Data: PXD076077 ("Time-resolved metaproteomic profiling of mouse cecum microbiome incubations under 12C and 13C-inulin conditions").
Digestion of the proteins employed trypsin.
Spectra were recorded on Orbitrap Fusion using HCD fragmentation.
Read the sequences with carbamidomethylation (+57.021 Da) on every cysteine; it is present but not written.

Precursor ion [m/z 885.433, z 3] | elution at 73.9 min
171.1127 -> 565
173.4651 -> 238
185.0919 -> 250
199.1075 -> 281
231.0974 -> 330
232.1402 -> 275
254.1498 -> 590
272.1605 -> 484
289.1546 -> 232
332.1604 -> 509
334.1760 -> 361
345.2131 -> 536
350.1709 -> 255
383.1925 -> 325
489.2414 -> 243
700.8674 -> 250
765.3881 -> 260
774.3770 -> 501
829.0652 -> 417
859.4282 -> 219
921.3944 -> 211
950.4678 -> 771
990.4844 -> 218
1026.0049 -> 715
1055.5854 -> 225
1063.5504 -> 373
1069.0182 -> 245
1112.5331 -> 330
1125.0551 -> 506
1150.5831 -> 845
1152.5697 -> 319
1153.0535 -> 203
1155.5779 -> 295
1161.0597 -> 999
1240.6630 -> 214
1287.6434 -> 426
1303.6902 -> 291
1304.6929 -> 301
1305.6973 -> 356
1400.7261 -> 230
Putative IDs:
  GIYPSSANFTTDLHSLGQYIQEGR (confidence 99%)
Molecular formula: C117H176N32O39 | Calculated mass: 2653.2772 Da | Bonds covered: 13 of 23 | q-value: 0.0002
Matched peaks: b2+ 171.11, PS internal 185.09, y2+ 232.14, FTT-H2O internal 332.16, b3+ 334.18, FTT internal 350.17, y4+ 489.24, y12++ 700.87, y6+ 765.39, y21+++ 774.38, y15++ 859.43, y8+ 950.47, y9+ 1063.55, y19++ 1069.02, y20++ 1112.53, y10+ 1150.58, y21++ 1161.06, y11+ 1287.64, y12+ 1400.73